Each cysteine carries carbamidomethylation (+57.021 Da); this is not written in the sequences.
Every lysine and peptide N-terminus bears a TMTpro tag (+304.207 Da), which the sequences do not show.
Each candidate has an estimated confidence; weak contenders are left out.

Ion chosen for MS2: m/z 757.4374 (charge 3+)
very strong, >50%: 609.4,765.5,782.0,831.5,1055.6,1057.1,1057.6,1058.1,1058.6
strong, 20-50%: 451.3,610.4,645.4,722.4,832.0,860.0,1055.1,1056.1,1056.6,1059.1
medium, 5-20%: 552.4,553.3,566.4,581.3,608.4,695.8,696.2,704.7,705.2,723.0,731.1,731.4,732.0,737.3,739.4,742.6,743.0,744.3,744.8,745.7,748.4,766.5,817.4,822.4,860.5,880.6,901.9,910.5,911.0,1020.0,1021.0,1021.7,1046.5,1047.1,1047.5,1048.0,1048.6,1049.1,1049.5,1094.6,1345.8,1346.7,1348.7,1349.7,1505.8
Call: FERPLLASATDGVGTK
Conf.: 99%
Other contenders: none
Precursor error: -1.0 ppm
Protein match: Phosphoribosylformylglycinamidine cyclo-ligase (purM, A0A291QBQ2)
Residues: 59-74
Protein's organism: Streptomyces formicae
Observed mass: 2269.290 Da
Residues whose order the peaks leave open: F1-E2, P4-A7, S8-A9
Labelled peaks:
* 451.3 = y1
* 552.4 = y2
* 566.4 = b7++
* 581.3 = b2
* 609.4 = y3
* 610.4 = y3 13C
* 645.4 = b9++
* 695.8 = b10++
* 737.3 = b3
* 744.3 = b11-H2O++
* 748.4 = y5-NH3
* 765.5 = y5
* 766.5 = y5 13C
* 782.0 = b12++
* 817.4 = b4-NH3
* 822.4 = b13-H2O++
* 831.5 = b13++
* 860.0 = b14++
* 880.6 = y6
* 911.0 = b15++
* 1505.8 = b11

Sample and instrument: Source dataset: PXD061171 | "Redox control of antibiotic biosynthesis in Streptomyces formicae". The material is from Streptomyces formicae. Sample conditions: material: whole-cell biomass; medium: SFM agar; time: 5 days growth. Proteins were cut into peptides with trypsin. Run on Orbitrap Eclipse, fragmented with CID. MS2 resolution: low (0.5 m/z tolerance).